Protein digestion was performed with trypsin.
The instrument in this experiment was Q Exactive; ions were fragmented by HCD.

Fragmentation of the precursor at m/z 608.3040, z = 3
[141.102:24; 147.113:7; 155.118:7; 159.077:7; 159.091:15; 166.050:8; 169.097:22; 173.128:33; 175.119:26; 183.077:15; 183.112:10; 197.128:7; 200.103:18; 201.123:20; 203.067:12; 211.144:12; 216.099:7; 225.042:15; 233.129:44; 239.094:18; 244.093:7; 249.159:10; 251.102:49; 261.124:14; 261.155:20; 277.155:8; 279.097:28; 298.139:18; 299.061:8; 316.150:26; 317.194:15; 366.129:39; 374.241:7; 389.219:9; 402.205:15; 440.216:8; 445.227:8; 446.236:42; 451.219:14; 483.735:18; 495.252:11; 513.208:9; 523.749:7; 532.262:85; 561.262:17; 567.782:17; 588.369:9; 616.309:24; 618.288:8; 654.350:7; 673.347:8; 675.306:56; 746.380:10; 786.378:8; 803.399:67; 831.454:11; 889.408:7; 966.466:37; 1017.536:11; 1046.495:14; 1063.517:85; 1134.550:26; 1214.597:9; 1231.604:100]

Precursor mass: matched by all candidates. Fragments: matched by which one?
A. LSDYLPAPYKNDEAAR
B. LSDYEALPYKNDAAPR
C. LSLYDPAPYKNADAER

A, sequence LSDYLPAPYKNDEAAR. Tally of matched b and y ions: 17 for A, 3 for B and 14 for C.

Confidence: confident, 99%
Ion assignments: y11 at 1231.60, y9++ at 532.26, y9 at 1063.52, y7 at 803.40, y6 at 675.31, DY-CO internal at 251.10, PY-CO internal at 233.13, y4 at 446.24, SDY internal at 366.13, y8 at 966.47, a2 at 173.13, DY internal at 279.10, y10 at 1134.55, y1 at 175.12, b3 at 316.15, y11++ at 616.31, PA-CO internal at 141.10, PA internal at 169.10, b2 at 201.12, y8++ at 483.74, b3-H2O at 298.14, y5 at 561.26, y10++ at 567.78, y7++ at 402.21, y3 at 317.19, PY internal at 261.12, y9-NH3 at 1046.50, LP internal at 211.14, SD internal at 203.07, b2-H2O at 183.11, YL-CO internal at 249.16, PYK internal at 389.22, y7-NH3 at 786.38, PYKND internal at 618.29, YL internal at 277.16, y9-NH3++ at 523.75